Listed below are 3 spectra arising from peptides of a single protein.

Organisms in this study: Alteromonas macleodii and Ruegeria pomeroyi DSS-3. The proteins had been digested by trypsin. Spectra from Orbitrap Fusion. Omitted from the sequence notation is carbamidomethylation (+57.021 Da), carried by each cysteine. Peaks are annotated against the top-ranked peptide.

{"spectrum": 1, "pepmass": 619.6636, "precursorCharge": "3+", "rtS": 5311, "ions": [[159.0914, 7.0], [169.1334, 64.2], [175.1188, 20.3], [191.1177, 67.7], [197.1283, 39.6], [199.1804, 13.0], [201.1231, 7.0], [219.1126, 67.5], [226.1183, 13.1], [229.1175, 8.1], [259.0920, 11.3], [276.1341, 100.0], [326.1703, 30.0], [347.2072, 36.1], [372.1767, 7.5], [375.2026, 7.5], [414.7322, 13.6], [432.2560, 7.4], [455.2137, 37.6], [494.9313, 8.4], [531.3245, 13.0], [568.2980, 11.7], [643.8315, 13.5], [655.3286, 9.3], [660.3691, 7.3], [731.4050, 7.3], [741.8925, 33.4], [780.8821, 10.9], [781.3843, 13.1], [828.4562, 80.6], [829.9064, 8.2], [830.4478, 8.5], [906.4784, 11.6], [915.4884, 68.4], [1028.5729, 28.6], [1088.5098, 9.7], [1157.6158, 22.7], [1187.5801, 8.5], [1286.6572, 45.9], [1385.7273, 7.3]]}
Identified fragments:
175.1188,y1 +R
432.2560,y3 +KE
531.3245,y4 +V
660.3691,y5 +E
731.4050,y6 +A
828.4562,y7 +P
414.7322,y7++
915.4884,y8 +S
1028.5729,y9 +L
1157.6158,y10 +E
1286.6572,y11 +E
643.8315,y11++
1385.7273,y12 +V
741.8925,y13++ +P
219.1126,b2 +AF
276.1341,b3 +G
375.2026,b4 +V
191.1177,a2
347.2072,a4
169.1334,internal-VP-CO
197.1283,internal-VP
201.1231,internal-LS
229.1175,internal-VE
259.0920,internal-EE
326.1703,internal-PVE
372.1767,internal-EEL
455.2137,internal-PVEE
568.2980,internal-PVEEL
655.3286,internal-PVEELS
Possible peptides:
#1 AFGVPVEELSPAEVKER, probability 0.99

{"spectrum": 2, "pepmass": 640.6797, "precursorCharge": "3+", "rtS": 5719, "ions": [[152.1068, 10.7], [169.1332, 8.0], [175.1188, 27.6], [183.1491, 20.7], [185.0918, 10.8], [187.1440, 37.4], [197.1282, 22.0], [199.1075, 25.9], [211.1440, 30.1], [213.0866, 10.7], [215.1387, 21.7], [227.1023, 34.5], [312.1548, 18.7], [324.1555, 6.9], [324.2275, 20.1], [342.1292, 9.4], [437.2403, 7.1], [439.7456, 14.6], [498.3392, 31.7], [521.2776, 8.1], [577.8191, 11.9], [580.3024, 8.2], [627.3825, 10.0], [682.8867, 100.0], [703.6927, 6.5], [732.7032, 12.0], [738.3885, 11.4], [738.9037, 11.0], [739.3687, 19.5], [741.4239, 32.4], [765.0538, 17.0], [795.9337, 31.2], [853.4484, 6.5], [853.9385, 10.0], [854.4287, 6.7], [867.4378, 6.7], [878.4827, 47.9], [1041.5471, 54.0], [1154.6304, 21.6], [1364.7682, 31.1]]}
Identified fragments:
175.1188,y1 +R
498.3392,y4 +PLL
627.3825,y5 +E
741.4239,y6 +N
878.4827,y7 +H
439.7456,y7++
1041.5471,y8 +Y
521.2776,y8++
1154.6304,y9 +L
577.8191,y9++
1364.7682,y11 +PL
682.8867,y11++
795.9337,y13++ +PE
853.4484,y14++ +D
215.1387,b2 +LT
197.1282,b2-H2O
312.1548,b3-H2O
187.1440,a2
183.1491,internal-PL-CO
185.0918,internal-DP-CO
199.1075,internal-PE-CO
211.1440,internal-PL
213.0866,internal-DP
227.1023,internal-PE
324.1555,internal-PEP
324.2275,internal-PLL
342.1292,internal-DPE
437.2403,internal-PEPL
738.3885,internal-PLLYHN
Possible peptides:
#1 LTDPEPLLYHNEPLLR, probability 0.99

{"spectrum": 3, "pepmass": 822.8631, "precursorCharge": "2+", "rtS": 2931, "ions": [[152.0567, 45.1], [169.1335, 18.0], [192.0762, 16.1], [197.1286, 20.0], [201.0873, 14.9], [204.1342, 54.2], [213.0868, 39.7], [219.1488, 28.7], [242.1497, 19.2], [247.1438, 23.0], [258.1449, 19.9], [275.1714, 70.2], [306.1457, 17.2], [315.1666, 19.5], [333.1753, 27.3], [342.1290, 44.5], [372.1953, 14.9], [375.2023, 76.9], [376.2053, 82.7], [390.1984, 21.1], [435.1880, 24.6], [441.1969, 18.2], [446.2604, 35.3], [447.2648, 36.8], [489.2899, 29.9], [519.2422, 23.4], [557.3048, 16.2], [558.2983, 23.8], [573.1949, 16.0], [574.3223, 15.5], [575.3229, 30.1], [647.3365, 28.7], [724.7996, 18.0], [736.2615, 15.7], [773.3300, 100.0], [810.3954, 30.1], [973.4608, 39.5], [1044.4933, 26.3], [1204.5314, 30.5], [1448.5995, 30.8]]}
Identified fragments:
204.1342,y2 +GK
275.1714,y3 +A
390.1984,y4 +D
519.2422,y5 +E
647.3365,y6 +K
810.3954,y7 +Y
973.4608,y8 +Y
1044.4933,y9 +A
1204.5314,y10 +C
1448.5995,y12 +DE
724.7996,y12++
773.3300,y13++ +P
197.1286,b2 +VP
441.1969,b4 +DE
258.1449,y3-NH3
169.1335,a2
213.0868,internal-PD
342.1290,internal-PDE
573.1949,internal-PDECA
736.2615,internal-PDECAY
Possible peptides:
#1 VPDECAYYKEDAGK, probability 0.99

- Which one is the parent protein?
  FAD dependent oxidoreductase/aminomethyl transferase (SPO3396, Q5LN16, Ruegeria pomeroyi).

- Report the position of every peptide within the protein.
  AFGVPVEELSPAEVKER (114-130), VPDECAYYKEDAGK (253-266), LTDPEPLLYHNEPLLR (732-747).

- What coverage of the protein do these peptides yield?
  Sequence coverage: 47/816 residues, 6%.